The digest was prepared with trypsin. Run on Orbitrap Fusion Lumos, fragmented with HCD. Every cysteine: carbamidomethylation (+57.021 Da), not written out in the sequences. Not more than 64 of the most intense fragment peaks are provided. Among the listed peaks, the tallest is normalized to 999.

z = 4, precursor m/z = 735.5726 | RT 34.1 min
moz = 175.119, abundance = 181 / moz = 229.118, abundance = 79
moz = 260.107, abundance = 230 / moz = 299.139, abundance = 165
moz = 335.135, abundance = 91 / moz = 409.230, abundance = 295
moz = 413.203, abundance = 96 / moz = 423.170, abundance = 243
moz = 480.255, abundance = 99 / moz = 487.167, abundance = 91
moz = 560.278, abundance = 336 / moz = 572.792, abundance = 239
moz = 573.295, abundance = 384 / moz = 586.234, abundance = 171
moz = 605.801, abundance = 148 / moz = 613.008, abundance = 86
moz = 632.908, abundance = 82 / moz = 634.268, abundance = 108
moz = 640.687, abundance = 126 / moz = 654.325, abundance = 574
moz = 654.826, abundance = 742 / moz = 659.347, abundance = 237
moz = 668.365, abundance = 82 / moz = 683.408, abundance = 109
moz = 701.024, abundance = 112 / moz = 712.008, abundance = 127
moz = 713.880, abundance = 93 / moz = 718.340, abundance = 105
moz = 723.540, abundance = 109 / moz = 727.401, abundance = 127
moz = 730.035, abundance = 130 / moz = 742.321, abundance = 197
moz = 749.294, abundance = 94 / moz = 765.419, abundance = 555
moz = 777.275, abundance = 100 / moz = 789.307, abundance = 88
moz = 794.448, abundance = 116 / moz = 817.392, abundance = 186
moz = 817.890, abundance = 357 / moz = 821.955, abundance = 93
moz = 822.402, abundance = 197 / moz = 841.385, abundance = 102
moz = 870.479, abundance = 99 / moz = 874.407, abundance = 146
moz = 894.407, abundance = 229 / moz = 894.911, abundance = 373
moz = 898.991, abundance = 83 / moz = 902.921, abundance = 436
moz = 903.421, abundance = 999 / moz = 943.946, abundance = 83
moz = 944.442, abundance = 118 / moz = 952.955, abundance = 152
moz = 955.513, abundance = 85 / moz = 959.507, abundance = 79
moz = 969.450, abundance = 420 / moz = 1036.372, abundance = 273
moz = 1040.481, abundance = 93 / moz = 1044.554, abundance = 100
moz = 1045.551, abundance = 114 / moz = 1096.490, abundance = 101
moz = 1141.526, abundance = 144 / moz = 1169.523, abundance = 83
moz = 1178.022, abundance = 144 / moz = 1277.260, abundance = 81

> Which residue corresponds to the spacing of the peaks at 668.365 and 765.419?
With a residue mass of 97.053, proline (P) matches the gap of 97.054.

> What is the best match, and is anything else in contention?
VCYYYDGDVGNYYYGQGHPMKPHR
Match probability: 99%
Competing matches: none in contention

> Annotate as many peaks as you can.
175.119 y_1
409.230 y_3
668.365 y_5
765.419 y_6
959.507 y_8
480.255 y_8(2+)
572.792 y_10(2+)
654.325 y_11(2+)
817.392 y_13(2+)
874.407 y_14(2+)
902.921 y_15(2+)
260.107 b_2
423.170 b_3
586.234 b_4
749.294 b_5
1036.372 b_8
894.407 y_15-NH3(2+)
943.946 y_16-NH3(2+)
335.135 int. GNY
487.167 int. CYY
654.826 y_11(2+) iso1
817.890 y_13(2+) iso1
894.911 y_15-NH3(2+) iso1
944.442 y_16-NH3(2+) iso1